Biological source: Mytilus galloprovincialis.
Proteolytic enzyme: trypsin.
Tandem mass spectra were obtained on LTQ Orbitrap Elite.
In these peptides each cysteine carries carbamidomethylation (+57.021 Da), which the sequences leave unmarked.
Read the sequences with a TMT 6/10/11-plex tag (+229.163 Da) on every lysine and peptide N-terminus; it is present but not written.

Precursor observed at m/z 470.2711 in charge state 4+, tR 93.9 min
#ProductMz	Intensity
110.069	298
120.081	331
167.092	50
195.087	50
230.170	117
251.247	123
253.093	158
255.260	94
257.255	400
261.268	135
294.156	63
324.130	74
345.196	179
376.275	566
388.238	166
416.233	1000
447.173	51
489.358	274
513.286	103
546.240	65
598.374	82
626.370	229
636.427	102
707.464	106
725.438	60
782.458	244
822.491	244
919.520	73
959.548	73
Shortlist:
1) DAPIVGHHDAFLK, high
Modified residues: only the fixed ones; Error: -0.6 ppm; Backbone bonds with an ion: 12 of 12; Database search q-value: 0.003
Matched peaks: 110.069 [H immonium], 120.081 [F immonium], 167.092 [internal GH-28], 195.087 [internal GH], 230.170 [whole tag], 253.093 [internal HD], 294.156 [internal VGH], 324.130 [internal HDA], 345.196 [b1], 376.275 [y1], 388.238 [a2], 416.233 [b2], 447.173 [internal GHHD], 489.358 [y2], 513.286 [b3], 598.374 [a4], 626.370 [b4], 636.427 [y3], 707.464 [y4], 725.438 [b5], 782.458 [b6], 822.491 [y5], 919.520 [b7], 959.548 [y6]